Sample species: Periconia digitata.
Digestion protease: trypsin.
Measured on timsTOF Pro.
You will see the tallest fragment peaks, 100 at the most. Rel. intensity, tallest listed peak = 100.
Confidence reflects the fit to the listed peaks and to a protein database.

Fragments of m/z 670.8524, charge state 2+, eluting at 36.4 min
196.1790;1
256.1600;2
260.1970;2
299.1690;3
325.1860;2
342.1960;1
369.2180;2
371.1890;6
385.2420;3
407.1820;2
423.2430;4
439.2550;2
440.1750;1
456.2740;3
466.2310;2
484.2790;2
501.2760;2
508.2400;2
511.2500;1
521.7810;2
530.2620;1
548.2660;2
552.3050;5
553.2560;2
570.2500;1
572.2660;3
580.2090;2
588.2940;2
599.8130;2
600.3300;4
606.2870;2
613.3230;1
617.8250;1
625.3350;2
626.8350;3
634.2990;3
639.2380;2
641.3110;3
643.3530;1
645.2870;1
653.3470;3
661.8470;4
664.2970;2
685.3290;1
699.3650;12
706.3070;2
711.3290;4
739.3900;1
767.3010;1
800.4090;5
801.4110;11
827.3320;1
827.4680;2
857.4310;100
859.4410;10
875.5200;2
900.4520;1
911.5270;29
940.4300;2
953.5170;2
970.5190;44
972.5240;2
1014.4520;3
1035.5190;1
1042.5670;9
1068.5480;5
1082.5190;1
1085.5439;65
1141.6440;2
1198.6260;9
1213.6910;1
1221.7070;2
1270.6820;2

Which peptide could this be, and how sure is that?
AALDLGTFEYLK (secure)

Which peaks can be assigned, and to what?
256.1600 [b3]; 260.1970 [y2]; 371.1890 [b4]; 440.1750 [int. FEY]; 484.2790 [b5]; 552.3050 [y4]; 599.8130 [y10^2]; 661.8470 [parent-H2O^2]; 699.3650 [y5]; 800.4090 [y6]; 857.4310 [y7]; 900.4520 [b9-H2O]; 970.5190 [y8]; 1085.5439 [y9]; 1198.6260 [y10]

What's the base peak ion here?
The peak at m/z 857.4310 is the ion y7, which here means the last 7 residues (GTFEYLK), charge 1+.

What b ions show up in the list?
b3, b4 and b5.

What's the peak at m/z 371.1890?
The peak at m/z 371.1890 is b4: the first 4 residues (AALD), charge 1+.